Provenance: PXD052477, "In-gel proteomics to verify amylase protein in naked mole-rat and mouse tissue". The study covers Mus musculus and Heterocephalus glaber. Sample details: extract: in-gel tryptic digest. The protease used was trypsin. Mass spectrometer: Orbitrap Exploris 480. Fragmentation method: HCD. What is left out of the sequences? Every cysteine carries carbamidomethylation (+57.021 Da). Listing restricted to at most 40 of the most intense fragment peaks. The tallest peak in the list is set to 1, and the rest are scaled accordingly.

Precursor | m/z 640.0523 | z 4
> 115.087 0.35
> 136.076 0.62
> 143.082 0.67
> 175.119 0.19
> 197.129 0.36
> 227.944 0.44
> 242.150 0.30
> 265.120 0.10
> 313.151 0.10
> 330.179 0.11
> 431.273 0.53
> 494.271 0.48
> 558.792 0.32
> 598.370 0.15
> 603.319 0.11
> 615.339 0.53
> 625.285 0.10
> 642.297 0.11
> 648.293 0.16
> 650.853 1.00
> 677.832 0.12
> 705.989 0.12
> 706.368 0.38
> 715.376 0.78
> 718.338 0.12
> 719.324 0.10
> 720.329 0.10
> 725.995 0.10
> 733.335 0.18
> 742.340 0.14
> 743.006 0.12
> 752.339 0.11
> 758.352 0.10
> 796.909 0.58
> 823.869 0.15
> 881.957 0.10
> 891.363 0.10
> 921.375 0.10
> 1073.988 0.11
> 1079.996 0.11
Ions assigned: none
Call: no peptide assigned
Neutral mass: 2556.180 Da